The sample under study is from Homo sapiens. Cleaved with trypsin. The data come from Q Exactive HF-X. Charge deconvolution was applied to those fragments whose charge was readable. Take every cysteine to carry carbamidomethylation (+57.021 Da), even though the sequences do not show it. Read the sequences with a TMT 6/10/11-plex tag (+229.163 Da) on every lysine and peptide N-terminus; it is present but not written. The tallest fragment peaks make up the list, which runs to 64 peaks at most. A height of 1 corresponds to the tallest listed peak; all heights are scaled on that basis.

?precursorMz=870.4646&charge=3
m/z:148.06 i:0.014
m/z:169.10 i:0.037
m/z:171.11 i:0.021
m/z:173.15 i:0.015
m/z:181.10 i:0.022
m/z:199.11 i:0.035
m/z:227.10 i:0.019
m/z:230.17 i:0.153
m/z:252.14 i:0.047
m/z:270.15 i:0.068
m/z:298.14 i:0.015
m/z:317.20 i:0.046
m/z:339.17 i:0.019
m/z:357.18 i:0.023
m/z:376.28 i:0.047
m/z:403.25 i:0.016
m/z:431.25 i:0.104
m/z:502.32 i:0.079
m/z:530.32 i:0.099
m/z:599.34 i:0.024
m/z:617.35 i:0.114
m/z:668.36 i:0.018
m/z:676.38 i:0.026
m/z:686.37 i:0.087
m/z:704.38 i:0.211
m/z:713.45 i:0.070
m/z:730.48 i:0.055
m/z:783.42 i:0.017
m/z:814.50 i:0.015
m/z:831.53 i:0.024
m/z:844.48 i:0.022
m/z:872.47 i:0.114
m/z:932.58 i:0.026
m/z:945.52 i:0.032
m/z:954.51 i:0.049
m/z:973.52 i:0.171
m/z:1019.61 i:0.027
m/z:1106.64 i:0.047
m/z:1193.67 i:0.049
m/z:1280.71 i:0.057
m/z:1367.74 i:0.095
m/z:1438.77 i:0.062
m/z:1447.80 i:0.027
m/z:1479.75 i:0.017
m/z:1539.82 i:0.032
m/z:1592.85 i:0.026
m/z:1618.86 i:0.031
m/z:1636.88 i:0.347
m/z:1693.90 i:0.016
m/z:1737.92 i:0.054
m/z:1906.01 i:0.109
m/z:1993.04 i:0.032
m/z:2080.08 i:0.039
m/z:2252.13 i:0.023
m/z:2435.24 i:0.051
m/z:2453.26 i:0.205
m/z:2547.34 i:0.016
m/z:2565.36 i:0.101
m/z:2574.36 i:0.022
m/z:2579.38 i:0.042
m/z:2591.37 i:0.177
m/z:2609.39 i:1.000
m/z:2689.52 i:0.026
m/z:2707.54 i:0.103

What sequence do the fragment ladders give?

The precursor, m/z 870.4646 with charge state 3+, has neutral mass 2608.372 Da.

y ions in order from the C-terminus, measured from water plus a proton (19.018):
y1 376.28: +357.26 = K(+229.16)
y? 730.48: +354.20 = a gap, not read here
y? 831.53: +101.05 = T
y? 932.58: +101.05 = T
y? 1019.61: +87.03 = S
y? 1106.64: +87.03 = S
y? 1193.67: +87.03 = S
y? 1280.71: +87.04 = S
y? 1367.74: +87.03 = S
y? 1438.77: +71.03 = A
y? 1539.82: +101.05 = T
y? 1636.88: +97.06 = P
y? 1737.92: +101.04 = T
y? 1906.01: +168.09 = perhaps A + P (order unknown)
y? 1993.04: +87.03 = S
y? 2080.08: +87.04 = S
Spacing between the final y ion and MH+: 529.30 = perhaps H + Y, or N + W, after taking off the terminal +229.16 (order unknown)

b series, read from the N-terminus, beginning at a proton (1.007):
b1 317.20: +316.19 = S with the terminal +229.16
b2 431.25: +114.05 = N
b3 530.32: +99.07 = V
b4 617.35: +87.03 = S
b5 704.38: +87.03 = S
b7 872.47: +168.09 = perhaps A + P (order unknown)
b8 973.52: +101.05 = T

These singly charged ions give only part of the sequence: SNVSS(168.09 Da)TPTASSSSSTT(354.20 Da)K.

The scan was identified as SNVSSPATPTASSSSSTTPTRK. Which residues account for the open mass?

- PA: calculated 168.090, observed 168.09
- PTR: calculated 354.202, observed 354.20
Peptide mass: 2608.371 Da (calculated).

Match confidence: secure
Labelled peaks: {"y1 +K": 376.28, "y4 +PTR": 730.48, "y5 +T": 831.53, "y6 +T": 932.58, "y7 +S": 1019.61, "y8 +S": 1106.64, "y9 +S": 1193.67, "y10 +S": 1280.71, "y11 +S": 1367.74, "y12 +A": 1438.77, "y13 +T": 1539.82, "y14 +P": 1636.88, "y15 +T": 1737.92, "y17 +PA": 1906.01, "y18 +S": 1993.04, "y19 +S": 2080.08, "b1 +S": 317.20, "b2 +N": 431.25, "b3 +V": 530.32, "b4 +S": 617.35, "b5 +S": 704.38, "b7 +PA": 872.47, "b8 +T": 973.52, "y4-NH3": 713.45, "y5-NH3": 814.50, "y14-H2O": 1618.86, "b4-H2O": 599.34, "b5-H2O": 686.37, "b6-H2O": 783.42, "a2": 403.25, "a3": 502.32, "a5": 676.38, "a7": 844.48, "a8": 945.52, "parent": 2609.39, "internal PA": 169.10, "internal TP-CO": 171.11, "internal TP-H2O": 181.10, "internal TP": 199.11, "internal PAT-H2O": 252.14, "internal PAT": 270.15, "internal SPAT": 357.18, "intact tag": 230.17}